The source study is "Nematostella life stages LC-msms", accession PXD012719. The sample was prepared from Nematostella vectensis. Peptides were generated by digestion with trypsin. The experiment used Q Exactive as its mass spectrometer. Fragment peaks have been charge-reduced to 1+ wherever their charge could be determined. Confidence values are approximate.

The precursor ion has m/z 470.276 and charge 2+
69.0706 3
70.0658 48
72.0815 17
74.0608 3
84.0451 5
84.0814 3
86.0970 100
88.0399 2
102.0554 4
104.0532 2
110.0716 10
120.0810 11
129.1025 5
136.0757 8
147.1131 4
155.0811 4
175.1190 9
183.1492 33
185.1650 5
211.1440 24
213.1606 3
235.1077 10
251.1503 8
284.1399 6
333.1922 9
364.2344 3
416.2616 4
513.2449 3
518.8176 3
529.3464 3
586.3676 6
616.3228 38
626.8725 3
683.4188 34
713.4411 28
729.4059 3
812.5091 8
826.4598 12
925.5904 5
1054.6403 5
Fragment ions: [(70.0658, "Imm-P"), (84.0814, "Imm-K-NH3"), (86.0970, "Imm-L/I"), (129.1025, "y_1-H2O"), (147.1131, "y_1"), (183.1492, "a_2"), (211.1440, "b_2"), (284.1399, "internal-PW"), (333.1922, "y_2"), (616.3228, "y_4"), (729.4059, "y_5"), (826.4598, "y_6")]
Leading candidate: LPIPWWK (near certain, 99%)
Mods: none | Molecular formula: C50H70N10O8 | Matched intensity: 58% | Cleavages seen: 5 of 6 | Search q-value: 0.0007 | Organism: Nematostella vectensis | Neutral mass: 938.537 Da | Residues whose order the peaks leave open: P4-W5